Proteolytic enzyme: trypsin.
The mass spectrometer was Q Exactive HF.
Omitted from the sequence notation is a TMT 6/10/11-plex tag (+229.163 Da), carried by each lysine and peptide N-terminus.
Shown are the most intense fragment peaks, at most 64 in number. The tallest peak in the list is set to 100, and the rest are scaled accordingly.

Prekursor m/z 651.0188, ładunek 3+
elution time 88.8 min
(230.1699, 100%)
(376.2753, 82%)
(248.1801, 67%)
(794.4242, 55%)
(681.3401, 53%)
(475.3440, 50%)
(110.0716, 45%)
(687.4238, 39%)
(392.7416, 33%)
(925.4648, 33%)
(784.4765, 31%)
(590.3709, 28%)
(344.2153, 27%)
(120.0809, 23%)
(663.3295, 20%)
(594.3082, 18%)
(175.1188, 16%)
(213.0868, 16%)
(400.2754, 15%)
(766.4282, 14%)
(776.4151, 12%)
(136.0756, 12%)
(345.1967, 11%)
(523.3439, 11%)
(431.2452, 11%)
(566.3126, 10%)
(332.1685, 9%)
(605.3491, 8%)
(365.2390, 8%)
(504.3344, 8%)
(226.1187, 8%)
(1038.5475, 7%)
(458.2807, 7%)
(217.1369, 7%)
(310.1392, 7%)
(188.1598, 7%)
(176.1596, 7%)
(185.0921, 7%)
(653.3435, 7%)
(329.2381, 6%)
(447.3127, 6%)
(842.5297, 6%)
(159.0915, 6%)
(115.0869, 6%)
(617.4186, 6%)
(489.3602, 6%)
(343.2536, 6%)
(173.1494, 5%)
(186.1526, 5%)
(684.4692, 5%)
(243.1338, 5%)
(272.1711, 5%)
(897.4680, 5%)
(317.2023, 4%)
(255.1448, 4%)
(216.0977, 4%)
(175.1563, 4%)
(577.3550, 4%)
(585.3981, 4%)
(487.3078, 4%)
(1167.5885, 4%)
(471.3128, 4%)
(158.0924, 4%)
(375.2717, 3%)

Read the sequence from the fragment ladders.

Precursor m/z = 651.0188, charge = 3+, neutral mass = 1950.035 Da.

y ions: C-terminus first, starting mass water plus a proton (19.018):
y1 376.2753: +357.2575 = K(+229.16)
y2 475.3440: +99.0687 = V
y3 590.3709: +115.0269 = D
y4 687.4238: +97.0529 = P
y5 784.4765: +97.0527 = P
End of the y ladder to MH+: 1166.57 = unidentified residues

b fragments, read from the N-terminus, starting with one proton (1.007):
b1 317.2023: +316.1950 = S with the terminal +229.16
b2 431.2452: +114.0429 = N
b3 594.3082: +163.0630 = Y
b4 681.3401: +87.0319 = S
b5 794.4242: +113.0841 = L/I
b6 925.4648: +131.0406 = M
b7 1038.5475: +113.0827 = L/I
b8 1167.5885: +129.0410 = E

Sequence matched: SNYSIMLEPPDVK (theoretical mass 1950.054 Da). The masses do not tell L from I, so that choice is not read from the ladders.

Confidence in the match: 0.99
Peak annotations:
immonium Y 136.0756
int. PD-CO 185.0921
int. PD 213.0868
intact tag 230.1699
int. LE 243.1338
int. PPD 310.1392
b(1) 317.2023
y(4)^2 344.2153
y(1) 376.2753
y(5)^2 392.7416
b(2) 431.2452
y(2) 475.3440
a(3) 566.3126
y(3) 590.3709
b(3) 594.3082
a(4) 653.3435
b(4)-H2O 663.3295
b(4) 681.3401
y(4) 687.4238
a(5) 766.4282
b(5)-H2O 776.4151
y(5) 784.4765
b(5) 794.4242
a(6) 897.4680
b(6) 925.4648
b(7) 1038.5475
b(8) 1167.5885